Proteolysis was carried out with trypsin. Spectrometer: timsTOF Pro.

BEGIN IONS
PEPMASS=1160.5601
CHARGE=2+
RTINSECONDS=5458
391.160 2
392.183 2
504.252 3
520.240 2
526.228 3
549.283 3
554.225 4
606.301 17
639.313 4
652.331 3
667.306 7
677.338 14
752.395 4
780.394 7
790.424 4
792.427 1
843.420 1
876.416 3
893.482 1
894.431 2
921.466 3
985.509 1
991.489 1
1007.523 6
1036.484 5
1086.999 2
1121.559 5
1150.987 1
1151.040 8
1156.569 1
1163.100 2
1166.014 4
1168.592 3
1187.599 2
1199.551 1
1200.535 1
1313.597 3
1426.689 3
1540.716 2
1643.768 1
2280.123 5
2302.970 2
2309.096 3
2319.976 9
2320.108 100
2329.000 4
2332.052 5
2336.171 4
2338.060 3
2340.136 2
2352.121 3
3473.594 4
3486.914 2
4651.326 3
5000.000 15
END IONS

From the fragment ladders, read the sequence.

Neutral precursor mass: 2319.106 Da, from m/z 1160.5601 at charge 2+.

y ladder as read from the C-terminus, with water plus a proton (19.018) as the base:
y? 549.283: +530.265 = a gap of unknown composition
y? 606.301: +57.018 = G
y? 677.338: +71.037 = A
y? 790.424: +113.086 = L/I
y? 921.466: +131.042 = M
y? 1036.484: +115.018 = D
y? 1199.551: +163.067 = Y
y? 1313.597: +114.046 = N
y? 1426.689: +113.092 = L/I
y? 1540.716: +114.027 = N
Gap from the last y ion to MH+: 779.40 = a gap of unknown composition

Series: b; read from: N-terminus; start: a proton (1.007):
b? 391.160: +390.153 = a gap of unknown composition
b? 554.225: +163.065 = Y
b? 667.306: +113.081 = L/I
b? 780.394: +113.088 = L/I
b? 894.431: +114.037 = N
b? 1007.523: +113.092 = L/I
b? 1121.559: +114.036 = N
b? 1643.768: +522.209 = a gap of unknown composition

From these steps alone: <390.153>YLLNLNYDMLAG<530.265>. Mass does not tell L from I, so L stands for either.

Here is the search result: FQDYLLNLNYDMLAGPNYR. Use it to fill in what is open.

FQD accounts for the 390.153 gap (calc. 390.154).
PNYR accounts for the 530.265 gap (calc. 530.260).
Total: 2319.099 Da calculated, 2319.106 Da from the precursor.

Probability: 0.99
Matched peaks: 391.160 [b3] | 392.183 [internal-DYL] | 520.240 [internal-QDYL] | 526.228 [a4] | 549.283 [y4] | 554.225 [b4] | 606.301 [y5] | 639.313 [a5] | 667.306 [b5] | 677.338 [y6] | 752.395 [a6] | 780.394 [b6] | 790.424 [y7] | 876.416 [b7-H2O] | 894.431 [b7] | 921.466 [y8] | 1007.523 [b8] | 1036.484 [y9] | 1121.559 [b9] | 1199.551 [y10] | 1313.597 [y11] | 1426.689 [y12] | 1540.716 [y13] | 1643.768 [b13] | 2320.108 [precursor]